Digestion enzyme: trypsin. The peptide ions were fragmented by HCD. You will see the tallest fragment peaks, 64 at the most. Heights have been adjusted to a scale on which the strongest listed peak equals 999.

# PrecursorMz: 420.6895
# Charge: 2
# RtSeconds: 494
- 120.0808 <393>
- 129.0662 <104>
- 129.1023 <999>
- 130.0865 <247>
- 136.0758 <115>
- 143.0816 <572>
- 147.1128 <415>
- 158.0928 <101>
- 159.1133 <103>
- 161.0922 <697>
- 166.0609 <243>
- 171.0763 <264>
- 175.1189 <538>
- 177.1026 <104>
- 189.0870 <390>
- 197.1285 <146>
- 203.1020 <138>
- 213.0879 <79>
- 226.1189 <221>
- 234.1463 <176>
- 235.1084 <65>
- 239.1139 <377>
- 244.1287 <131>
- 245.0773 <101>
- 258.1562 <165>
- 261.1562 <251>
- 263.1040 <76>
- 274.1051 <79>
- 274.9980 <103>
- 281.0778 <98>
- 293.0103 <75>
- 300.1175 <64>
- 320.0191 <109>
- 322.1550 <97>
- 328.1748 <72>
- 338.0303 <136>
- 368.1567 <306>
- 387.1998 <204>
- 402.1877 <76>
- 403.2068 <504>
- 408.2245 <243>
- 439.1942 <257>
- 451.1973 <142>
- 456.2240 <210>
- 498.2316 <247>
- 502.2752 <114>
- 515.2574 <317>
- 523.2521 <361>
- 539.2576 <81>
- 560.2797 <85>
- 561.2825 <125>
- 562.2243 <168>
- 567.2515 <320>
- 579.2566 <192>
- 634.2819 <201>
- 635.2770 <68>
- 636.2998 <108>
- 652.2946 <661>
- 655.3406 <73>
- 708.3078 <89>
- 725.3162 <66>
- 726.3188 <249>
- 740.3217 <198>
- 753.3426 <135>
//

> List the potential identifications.
STEDFNK
Match confidence: 0.99

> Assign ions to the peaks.
imm(F) at 120.0808, y1-18 at 129.1023, y1-17 at 130.0865, y1 at 147.1128, a2 at 161.0922, b2-18 at 171.0763, b2 at 189.0870, y2-17 at 244.1287, y2 at 261.1562, b3-18 at 300.1175, y3 at 408.2245, y4 at 523.2521, y5-18 at 634.2819, y5 at 652.2946, y6 at 753.3426
Apparently also in the isolation window: THEAQIQEM(ox)R, 3+, precursor 420.20. Ions: y1 at 175.1189, b2 at 239.1139, y2 at 322.1550, b3 at 368.1567, b4 at 439.1942, y3 at 451.1973, b5 at 567.2515, y4 at 579.2566